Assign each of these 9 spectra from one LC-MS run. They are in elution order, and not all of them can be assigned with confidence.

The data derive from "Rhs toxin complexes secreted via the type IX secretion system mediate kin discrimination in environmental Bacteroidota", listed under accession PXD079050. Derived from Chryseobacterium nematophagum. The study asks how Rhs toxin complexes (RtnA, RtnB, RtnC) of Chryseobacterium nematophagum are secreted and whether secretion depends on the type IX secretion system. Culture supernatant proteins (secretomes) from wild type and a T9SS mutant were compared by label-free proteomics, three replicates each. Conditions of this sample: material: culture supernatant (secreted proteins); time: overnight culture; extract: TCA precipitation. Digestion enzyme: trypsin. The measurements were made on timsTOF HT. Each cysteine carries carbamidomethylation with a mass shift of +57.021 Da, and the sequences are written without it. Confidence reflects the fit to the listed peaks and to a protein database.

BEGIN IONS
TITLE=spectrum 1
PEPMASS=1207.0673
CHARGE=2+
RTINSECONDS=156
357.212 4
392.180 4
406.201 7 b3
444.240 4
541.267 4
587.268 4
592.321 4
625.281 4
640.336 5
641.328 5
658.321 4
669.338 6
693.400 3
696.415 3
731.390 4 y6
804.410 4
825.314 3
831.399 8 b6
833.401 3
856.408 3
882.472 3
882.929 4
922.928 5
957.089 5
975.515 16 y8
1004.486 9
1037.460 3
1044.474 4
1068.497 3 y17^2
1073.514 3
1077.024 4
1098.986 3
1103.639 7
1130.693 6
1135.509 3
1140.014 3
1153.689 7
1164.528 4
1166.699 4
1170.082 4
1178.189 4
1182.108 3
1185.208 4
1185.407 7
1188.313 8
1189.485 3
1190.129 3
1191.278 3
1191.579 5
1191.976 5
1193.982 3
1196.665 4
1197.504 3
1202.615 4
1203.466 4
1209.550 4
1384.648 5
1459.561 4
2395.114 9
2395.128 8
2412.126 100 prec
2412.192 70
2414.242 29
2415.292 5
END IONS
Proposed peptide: IYEYVYAQEDYPFIDKLEN picked at isotope +1, probability 0.40; IYEYVYAQ[Deamidated]EDYPFIDKLEN, probability 0.10

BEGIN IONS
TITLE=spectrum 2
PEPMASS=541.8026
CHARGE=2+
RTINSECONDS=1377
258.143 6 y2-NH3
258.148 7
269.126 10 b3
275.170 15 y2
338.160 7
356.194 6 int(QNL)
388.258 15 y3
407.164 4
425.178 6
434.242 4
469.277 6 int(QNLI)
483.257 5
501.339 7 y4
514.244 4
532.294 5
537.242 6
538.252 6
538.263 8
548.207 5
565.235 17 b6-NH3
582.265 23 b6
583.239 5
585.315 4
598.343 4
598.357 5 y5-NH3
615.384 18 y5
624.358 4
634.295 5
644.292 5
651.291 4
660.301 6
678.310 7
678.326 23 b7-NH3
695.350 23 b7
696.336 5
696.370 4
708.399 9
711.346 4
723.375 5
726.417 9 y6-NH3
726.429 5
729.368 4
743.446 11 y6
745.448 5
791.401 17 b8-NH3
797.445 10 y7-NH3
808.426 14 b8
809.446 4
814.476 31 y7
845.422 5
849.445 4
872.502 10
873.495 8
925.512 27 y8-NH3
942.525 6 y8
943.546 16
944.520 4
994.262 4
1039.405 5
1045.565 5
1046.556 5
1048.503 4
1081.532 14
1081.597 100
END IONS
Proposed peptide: GT[Dehydrated]QAQNLIQK, probability 0.90
Elemental formula: C46H79N15O15
Calculated monoisotopic mass: 1081.5880 Da
Matched intensity: 47%
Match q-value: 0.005

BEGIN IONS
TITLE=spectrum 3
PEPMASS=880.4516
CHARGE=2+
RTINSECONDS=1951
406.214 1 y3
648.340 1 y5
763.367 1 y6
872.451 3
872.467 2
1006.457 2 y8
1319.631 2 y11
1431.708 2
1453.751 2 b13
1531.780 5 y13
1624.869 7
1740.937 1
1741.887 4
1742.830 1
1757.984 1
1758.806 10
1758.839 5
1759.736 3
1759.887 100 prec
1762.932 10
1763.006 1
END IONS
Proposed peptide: LDVLANKNQ[Deamidated]DIEVCK, probability 0.55; LDVLANKN[Deamidated]QDIEVCK, probability 0.30

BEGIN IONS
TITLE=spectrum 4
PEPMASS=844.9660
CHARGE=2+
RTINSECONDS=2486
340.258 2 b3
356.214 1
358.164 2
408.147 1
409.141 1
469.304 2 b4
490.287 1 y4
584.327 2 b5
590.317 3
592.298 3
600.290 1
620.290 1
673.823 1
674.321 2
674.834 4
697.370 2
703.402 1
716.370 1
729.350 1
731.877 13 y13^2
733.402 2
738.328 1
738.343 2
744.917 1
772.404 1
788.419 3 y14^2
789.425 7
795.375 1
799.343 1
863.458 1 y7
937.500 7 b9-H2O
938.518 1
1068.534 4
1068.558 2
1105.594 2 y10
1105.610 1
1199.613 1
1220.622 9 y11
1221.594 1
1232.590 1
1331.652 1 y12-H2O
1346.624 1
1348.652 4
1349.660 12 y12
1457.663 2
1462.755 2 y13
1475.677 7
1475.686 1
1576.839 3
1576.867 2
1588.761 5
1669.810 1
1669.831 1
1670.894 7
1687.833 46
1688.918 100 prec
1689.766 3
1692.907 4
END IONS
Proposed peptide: IILEN[Deamidated]GGKELMTEIK, probability 0.99
Elemental formula: C74H129N17O25S
Calculated monoisotopic mass: 1687.9066 Da
Matched intensity: 53%
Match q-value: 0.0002

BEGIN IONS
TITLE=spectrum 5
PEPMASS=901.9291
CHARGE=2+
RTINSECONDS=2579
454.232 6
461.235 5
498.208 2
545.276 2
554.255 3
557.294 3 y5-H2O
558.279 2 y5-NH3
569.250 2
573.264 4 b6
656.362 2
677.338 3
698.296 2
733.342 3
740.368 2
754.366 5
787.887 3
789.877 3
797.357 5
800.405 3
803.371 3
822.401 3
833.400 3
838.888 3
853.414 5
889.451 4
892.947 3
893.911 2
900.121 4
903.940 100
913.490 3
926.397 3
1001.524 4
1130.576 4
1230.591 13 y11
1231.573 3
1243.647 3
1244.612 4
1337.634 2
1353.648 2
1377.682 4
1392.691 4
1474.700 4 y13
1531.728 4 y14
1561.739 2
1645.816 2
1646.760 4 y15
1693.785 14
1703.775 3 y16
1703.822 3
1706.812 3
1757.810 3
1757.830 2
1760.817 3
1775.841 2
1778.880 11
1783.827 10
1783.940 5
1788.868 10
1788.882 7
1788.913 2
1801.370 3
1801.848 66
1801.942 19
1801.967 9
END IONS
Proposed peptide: VGN[Deamidated]GPFPSELDNELGEK, probability 0.80

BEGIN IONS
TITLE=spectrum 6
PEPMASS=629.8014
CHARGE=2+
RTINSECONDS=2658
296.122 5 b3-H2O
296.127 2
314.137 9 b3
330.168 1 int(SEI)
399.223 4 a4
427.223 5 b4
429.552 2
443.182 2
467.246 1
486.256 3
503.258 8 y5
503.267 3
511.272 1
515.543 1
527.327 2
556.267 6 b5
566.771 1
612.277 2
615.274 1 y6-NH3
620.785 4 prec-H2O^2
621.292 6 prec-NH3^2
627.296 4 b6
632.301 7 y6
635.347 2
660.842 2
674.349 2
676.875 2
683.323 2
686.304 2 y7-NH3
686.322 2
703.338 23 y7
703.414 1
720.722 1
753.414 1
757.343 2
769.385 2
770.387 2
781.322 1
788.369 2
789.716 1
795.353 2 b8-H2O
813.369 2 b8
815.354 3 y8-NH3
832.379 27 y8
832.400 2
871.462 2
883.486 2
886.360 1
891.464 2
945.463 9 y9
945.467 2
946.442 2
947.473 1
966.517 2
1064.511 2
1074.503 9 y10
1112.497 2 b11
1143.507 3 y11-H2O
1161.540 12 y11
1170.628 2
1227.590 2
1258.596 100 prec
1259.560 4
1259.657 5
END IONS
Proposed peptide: PSEIEAEGNGQK, probability 0.99
Elemental formula: C51H83N15O22
Calculated monoisotopic mass: 1257.5837 Da
Matched intensity: 77%
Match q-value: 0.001
Cleavage: one end was not made by the enzyme

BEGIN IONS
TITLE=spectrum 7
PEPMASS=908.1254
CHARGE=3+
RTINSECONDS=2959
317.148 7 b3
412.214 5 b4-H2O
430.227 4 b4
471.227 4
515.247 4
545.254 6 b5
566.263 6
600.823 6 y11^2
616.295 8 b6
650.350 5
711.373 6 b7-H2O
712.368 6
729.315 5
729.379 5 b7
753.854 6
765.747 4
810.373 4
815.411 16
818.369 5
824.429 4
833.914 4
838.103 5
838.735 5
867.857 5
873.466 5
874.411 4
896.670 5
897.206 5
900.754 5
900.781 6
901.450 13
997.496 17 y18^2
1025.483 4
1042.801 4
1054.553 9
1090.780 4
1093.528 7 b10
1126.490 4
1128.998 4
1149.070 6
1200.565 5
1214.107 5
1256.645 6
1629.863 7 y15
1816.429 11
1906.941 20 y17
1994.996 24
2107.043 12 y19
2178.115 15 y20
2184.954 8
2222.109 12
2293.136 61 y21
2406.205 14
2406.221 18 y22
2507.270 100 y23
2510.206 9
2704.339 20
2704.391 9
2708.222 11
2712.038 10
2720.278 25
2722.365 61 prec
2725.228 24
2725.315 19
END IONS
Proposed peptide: SQTIDALSYNPANFPTVN[Deamidated]VEKIDGK, probability 0.65; SQTIDALSYNPAN[Deamidated]FPTVNVEKIDGK, probability 0.10

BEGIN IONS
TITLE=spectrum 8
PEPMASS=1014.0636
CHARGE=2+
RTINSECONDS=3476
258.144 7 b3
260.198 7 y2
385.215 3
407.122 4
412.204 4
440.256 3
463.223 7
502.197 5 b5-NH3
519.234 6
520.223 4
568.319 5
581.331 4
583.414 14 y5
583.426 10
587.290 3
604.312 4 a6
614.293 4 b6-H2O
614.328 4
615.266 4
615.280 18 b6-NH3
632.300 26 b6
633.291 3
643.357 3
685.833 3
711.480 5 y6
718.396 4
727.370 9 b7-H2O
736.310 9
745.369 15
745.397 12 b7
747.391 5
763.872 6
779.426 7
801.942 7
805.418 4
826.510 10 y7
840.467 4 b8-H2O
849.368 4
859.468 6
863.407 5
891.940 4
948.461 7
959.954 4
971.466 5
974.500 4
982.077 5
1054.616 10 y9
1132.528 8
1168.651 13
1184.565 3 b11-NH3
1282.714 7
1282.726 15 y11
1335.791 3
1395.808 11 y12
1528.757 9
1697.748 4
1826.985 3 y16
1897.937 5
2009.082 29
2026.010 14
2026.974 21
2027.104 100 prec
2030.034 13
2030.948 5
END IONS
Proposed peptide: LSGM[Oxidation]NIIIN[Deamidated]DLDQPLIIK, probability 0.55

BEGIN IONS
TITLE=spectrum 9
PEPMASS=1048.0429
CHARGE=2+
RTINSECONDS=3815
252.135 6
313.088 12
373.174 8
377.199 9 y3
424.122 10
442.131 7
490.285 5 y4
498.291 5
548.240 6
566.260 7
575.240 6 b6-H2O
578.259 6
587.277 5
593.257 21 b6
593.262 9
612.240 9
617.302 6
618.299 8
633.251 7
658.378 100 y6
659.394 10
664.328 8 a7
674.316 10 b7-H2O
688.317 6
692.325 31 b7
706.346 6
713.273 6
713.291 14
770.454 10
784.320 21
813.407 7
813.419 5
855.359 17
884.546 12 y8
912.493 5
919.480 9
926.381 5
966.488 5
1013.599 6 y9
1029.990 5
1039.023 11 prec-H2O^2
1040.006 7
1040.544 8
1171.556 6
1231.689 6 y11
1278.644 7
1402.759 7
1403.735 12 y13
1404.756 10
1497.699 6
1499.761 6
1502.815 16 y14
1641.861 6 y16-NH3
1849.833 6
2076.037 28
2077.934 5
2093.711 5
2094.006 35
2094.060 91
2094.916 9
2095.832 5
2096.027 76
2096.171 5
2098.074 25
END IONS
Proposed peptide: SADYGVVGDAFQ[Deamidated]IIPALTEK, probability 0.90
Elemental formula: C95H147N21O32
Calculated monoisotopic mass: 2094.0521 Da
Matched intensity: 30%
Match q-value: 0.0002